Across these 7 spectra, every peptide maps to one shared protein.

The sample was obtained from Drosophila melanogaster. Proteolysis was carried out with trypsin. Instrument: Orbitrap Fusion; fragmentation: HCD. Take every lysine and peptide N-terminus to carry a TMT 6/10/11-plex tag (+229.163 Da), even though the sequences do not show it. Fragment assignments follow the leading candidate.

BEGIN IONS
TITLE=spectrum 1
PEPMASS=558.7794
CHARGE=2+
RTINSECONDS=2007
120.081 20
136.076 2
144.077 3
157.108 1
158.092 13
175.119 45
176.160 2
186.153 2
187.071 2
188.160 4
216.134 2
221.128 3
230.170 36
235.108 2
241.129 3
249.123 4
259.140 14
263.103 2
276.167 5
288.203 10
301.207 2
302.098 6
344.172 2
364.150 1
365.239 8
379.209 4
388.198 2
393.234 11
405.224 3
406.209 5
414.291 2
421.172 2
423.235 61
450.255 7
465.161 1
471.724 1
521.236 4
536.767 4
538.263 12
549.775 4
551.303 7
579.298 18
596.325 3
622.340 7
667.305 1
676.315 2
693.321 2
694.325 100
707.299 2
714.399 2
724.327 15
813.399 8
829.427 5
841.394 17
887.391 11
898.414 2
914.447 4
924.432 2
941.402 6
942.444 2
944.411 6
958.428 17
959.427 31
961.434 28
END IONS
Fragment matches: 175.119 -> y1+ +R, 276.167 -> y2+ +T, 423.235 -> y3+ +F, 538.263 -> y4+ +D, 667.305 -> y5+ +E, 724.327 -> y6+ +G, 393.234 -> b1+ +Y, 450.255 -> b2+ +G, 579.298 -> b3+ +E, 694.325 -> b4+ +D, 841.394 -> b5+ +F, 942.444 -> b6+ +T, 157.108 -> y1-H2O+, 158.092 -> y1-NH3+, 259.140 -> y2-NH3+, 405.224 -> y3-H2O+, 406.209 -> y3-NH3+, 521.236 -> y4-NH3+, 707.299 -> y6-NH3+, 676.315 -> b4-H2O+, 924.432 -> b6-H2O+, 365.239 -> a1+, 551.303 -> a3+, 813.399 -> a5+, 914.447 -> a6+, 549.775 -> parent-H2O++, 187.071 -> int GE, 221.128 -> int FT-CO, 235.108 -> int DF-CO, 249.123 -> int FT, 263.103 -> int DF, 302.098 -> int GED, 364.150 -> int DFT, 120.081 -> immonium F, 136.076 -> immonium Y, 230.170 -> whole tag
Call: YGEDFTR
Probability correct: 99%
Alternatives: n/a

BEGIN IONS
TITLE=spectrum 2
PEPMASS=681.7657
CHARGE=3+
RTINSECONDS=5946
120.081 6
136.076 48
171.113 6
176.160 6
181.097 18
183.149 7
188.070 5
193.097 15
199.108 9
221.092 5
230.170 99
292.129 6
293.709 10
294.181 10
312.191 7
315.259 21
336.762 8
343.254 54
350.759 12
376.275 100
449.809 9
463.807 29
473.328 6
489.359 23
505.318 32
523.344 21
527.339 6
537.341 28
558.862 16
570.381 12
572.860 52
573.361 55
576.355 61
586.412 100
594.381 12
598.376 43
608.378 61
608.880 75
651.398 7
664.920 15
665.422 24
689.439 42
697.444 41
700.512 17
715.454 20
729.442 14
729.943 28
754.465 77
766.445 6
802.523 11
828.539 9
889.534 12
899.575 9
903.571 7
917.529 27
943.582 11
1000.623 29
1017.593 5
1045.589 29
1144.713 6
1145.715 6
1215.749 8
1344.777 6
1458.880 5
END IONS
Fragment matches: 376.275 -> y1+ +K, 489.359 -> y2+ +I, 586.412 -> y3+ +P, 293.709 -> y3++, 715.454 -> y4+ +E, 828.539 -> y5+ +L, 899.575 -> y6+ +A, 343.254 -> b1+ +L, 700.512 -> b2+ +K, 350.759 -> b2++, 463.807 -> b4++ +PE, 537.341 -> b5++ +F, 1144.713 -> b6+ +A, 572.860 -> b6++, 1215.749 -> b7+ +A, 608.378 -> b7++, 664.920 -> b8++ +L, 729.442 -> b9++ +E, 697.444 -> y4-H2O+, 315.259 -> a1+, 120.081 -> immonium F, 230.170 -> whole tag, 573.361 -> b6++ iso1, 608.880 -> b7++ iso1, 665.422 -> b8++ iso1, 1145.715 -> b6+ iso1
Call: LKPEFAALEPIK
Probability correct: 99%
Alternatives: n/a

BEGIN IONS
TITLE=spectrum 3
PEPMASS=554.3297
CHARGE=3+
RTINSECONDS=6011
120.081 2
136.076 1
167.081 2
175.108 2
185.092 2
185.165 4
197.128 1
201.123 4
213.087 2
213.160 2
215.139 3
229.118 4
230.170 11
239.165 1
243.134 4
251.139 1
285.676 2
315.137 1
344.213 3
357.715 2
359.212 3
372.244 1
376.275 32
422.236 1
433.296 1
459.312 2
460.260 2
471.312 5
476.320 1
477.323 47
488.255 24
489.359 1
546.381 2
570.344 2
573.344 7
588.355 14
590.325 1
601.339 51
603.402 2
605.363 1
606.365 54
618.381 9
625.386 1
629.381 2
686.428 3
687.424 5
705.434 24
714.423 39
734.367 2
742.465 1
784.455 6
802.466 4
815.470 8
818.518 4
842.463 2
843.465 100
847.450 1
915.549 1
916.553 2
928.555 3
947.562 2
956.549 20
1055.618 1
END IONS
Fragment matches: 376.275 -> y1+ +K, 477.323 -> y2+ +T, 239.165 -> y2++, 606.365 -> y3+ +E, 705.434 -> y4+ +V, 818.518 -> y5+ +I, 947.562 -> y6+ +E, 359.212 -> b1+ +E, 488.255 -> b2+ +E, 601.339 -> b3+ +I, 714.423 -> b4+ +I, 843.465 -> b5+ +E, 956.549 -> b6+ +I, 1055.618 -> b7+ +V, 459.312 -> y2-H2O+, 588.355 -> y3-H2O+, 687.424 -> y4-H2O+, 344.213 -> y4-H2O++, 460.260 -> a2+, 573.344 -> a3+, 686.428 -> a4+, 815.470 -> a5+, 928.555 -> a6+, 185.165 -> int IV-CO, 201.123 -> int VE-CO, 213.160 -> int IV, 215.139 -> int EI-CO, 229.118 -> int VE, 243.134 -> int EI, 230.170 -> whole tag
Call: EEIIEIVETK
Probability correct: 99%
Alternatives: n/a

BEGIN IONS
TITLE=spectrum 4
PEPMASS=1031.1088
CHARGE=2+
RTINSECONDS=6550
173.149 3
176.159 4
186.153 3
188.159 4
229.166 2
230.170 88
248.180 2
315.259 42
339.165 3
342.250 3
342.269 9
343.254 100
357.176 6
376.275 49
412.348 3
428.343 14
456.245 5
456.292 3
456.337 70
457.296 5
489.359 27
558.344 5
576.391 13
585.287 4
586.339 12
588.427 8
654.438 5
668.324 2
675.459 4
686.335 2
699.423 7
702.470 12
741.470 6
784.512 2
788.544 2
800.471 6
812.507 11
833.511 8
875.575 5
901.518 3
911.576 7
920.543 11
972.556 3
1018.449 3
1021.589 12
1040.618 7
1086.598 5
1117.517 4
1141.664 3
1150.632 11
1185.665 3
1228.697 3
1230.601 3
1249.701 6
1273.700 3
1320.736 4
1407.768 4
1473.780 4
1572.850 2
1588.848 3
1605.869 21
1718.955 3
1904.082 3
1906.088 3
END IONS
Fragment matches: 376.275 -> y1+ +K, 489.359 -> y2+ +I, 588.427 -> y3+ +V, 702.470 -> y4+ +N, 833.511 -> y5+ +M, 920.543 -> y6+ +S, 1021.589 -> y7+ +T, 1150.632 -> y8+ +E, 1249.701 -> y9+ +V, 1320.736 -> y10+ +A, 1407.768 -> y11+ +S, 1605.869 -> y13+ +PT, 1718.955 -> y14+ +I, 343.254 -> b1+ +I, 456.337 -> b2+ +I, 654.438 -> b4+ +PT, 741.470 -> b5+ +S, 812.507 -> b6+ +A, 911.576 -> b7+ +V, 1040.618 -> b8+ +E, 1141.664 -> b9+ +T, 1228.697 -> b10+ +S, 1473.780 -> b12+ +MN, 1572.850 -> b13+ +V, 1588.848 -> y13-NH3+, 315.259 -> a1+, 428.343 -> a2+, 784.512 -> a6+, 357.176 -> int PTSA, 456.245 -> int PTSAV, 585.287 -> int PTSAVE, 230.170 -> whole tag
Call: IIPTSAVETSMNVIK
Probability correct: 99%
Alternatives: n/a
Probably mixed in: INELTTANVSLVSIK (2+, m/z 1030.62): 457.296 -> b2+, 576.391 -> y3+, 586.339 -> b3+, 675.459 -> y4+, 699.423 -> b4+, 788.544 -> y5+, 800.471 -> b5+, 875.575 -> y6+, 901.518 -> b6+, 972.556 -> b7+, 1086.598 -> b8+, 1185.665 -> b9+

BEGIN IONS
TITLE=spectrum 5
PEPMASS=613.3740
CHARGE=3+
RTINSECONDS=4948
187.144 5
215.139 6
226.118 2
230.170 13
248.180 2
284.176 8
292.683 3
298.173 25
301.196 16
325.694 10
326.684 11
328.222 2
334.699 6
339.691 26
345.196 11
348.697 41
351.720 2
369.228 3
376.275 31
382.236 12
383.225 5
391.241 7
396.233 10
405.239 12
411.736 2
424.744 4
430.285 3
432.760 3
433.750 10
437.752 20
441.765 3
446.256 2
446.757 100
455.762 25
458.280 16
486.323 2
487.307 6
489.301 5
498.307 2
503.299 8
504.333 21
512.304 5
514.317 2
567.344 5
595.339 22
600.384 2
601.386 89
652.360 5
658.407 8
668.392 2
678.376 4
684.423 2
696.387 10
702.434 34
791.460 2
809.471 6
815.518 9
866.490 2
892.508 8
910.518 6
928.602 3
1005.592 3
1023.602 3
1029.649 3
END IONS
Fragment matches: 376.275 -> y1+ +K, 504.333 -> y2+ +Q, 601.386 -> y3+ +P, 301.196 -> y3++, 702.434 -> y4+ +T, 351.720 -> y4++, 815.518 -> y5+ +I, 928.602 -> y6+ +L, 1029.649 -> y7+ +T, 345.196 -> b1+ +D, 458.280 -> b2+ +L, 595.339 -> b3+ +H, 298.173 -> b3++, 696.387 -> b4+ +T, 348.697 -> b4++, 809.471 -> b5+ +L, 405.239 -> b5++, 910.518 -> b6+ +T, 455.762 -> b6++, 1023.602 -> b7+ +L, 512.304 -> b7++, 486.323 -> y2-H2O+, 487.307 -> y2-NH3+, 292.683 -> y3-NH3++, 684.423 -> y4-H2O+, 678.376 -> b4-H2O+, 339.691 -> b4-H2O++, 791.460 -> b5-H2O+, 396.233 -> b5-H2O++, 892.508 -> b6-H2O+, 446.757 -> b6-H2O++, 1005.592 -> b7-H2O+, 503.299 -> b7-H2O++, 430.285 -> a2+, 567.344 -> a3+, 668.392 -> a4+, 187.144 -> int TL-CO, 215.139 -> int TL, 226.118 -> int PQ, 328.222 -> int LTL, 230.170 -> whole tag
Call: DLHTLTLITPQK
Probability correct: 99%
Alternatives: n/a

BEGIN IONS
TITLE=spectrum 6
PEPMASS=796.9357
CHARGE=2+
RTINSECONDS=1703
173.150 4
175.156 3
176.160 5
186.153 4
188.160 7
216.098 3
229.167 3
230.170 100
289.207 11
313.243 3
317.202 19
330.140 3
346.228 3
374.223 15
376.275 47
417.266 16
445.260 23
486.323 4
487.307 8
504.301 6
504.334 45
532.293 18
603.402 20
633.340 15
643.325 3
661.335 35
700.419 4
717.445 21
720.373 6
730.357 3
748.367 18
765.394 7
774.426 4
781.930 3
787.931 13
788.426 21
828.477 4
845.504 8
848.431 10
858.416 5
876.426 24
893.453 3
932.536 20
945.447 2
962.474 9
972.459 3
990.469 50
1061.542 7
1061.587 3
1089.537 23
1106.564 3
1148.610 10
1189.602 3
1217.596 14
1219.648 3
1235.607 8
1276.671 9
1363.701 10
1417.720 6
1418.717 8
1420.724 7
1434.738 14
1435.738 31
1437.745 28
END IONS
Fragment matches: 376.275 -> y1+ +K, 504.334 -> y2+ +Q, 603.402 -> y3+ +V, 717.445 -> y4+ +N, 845.504 -> y5+ +Q, 932.536 -> y6+ +S, 1061.587 -> y7+ +E, 1148.610 -> y8+ +S, 1219.648 -> y9+ +A, 1276.671 -> y10+ +G, 317.202 -> b1+ +S, 374.223 -> b2+ +G, 445.260 -> b3+ +A, 532.293 -> b4+ +S, 661.335 -> b5+ +E, 748.367 -> b6+ +S, 876.426 -> b7+ +Q, 990.469 -> b8+ +N, 1089.537 -> b9+ +V, 1217.596 -> b10+ +Q, 486.323 -> y2-H2O+, 487.307 -> y2-NH3+, 700.419 -> y4-NH3+, 828.477 -> y5-NH3+, 643.325 -> b5-H2O+, 730.357 -> b6-H2O+, 858.416 -> b7-H2O+, 972.459 -> b8-H2O+, 289.207 -> a1+, 346.228 -> a2+, 417.266 -> a3+, 504.301 -> a4+, 633.340 -> a5+, 720.373 -> a6+, 848.431 -> a7+, 962.474 -> a8+, 1061.542 -> a9+, 1189.602 -> a10+, 787.931 -> parent-H2O++, 788.426 -> parent-NH3++, 216.098 -> int SQ, 330.140 -> int SQN, 230.170 -> whole tag
Call: SGASESQNVQK
Probability correct: 99%
Alternatives: n/a

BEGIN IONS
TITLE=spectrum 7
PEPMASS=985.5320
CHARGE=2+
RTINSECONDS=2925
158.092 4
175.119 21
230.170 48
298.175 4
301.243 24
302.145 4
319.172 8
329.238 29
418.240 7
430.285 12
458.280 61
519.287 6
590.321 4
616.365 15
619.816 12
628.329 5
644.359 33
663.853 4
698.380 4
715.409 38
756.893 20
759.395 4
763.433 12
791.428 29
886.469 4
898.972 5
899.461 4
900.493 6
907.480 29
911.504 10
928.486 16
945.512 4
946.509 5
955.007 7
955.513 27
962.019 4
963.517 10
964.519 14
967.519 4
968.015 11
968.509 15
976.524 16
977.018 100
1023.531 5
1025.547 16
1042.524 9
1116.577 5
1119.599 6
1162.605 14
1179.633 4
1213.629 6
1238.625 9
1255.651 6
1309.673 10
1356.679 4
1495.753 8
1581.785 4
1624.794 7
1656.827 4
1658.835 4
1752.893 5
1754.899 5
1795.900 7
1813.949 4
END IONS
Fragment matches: 175.119 -> y1+ +R, 319.172 -> y3+ +GS, 418.240 -> y4+ +V, 519.287 -> y5+ +T, 715.409 -> y7+ +PV, 1179.633 -> y11+, 590.321 -> y11++, 663.853 -> y12++ +F, 756.893 -> y13++ +W, 329.238 -> b1+ +V, 458.280 -> b2+ +E, 644.359 -> b3+ +W, 791.428 -> b4+ +F, 928.486 -> b5+ +H, 1042.524 -> b6+ +N, 1255.651 -> b8+ +GR, 628.329 -> b8++, 158.092 -> y1-NH3+, 302.145 -> y3-NH3+, 698.380 -> y7-NH3+, 911.504 -> y9-NH3+, 1025.547 -> y10-NH3+, 1162.605 -> y11-NH3+, 1309.673 -> y12-NH3+, 1495.753 -> y13-NH3+, 1624.794 -> y14-NH3+, 1238.625 -> b8-NH3+, 619.816 -> b8-NH3++, 301.243 -> a1+, 430.285 -> a2+, 616.365 -> a3+, 763.433 -> a4+, 900.493 -> a5+, 976.524 -> parent-H2O++, 977.018 -> parent-NH3++, 298.175 -> int PVT, 230.170 -> whole tag
Call: VEWFHNGRPVTVGSR
Probability correct: 99%
Alternatives: n/a

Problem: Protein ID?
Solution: Titin (sls, Q9I7U4).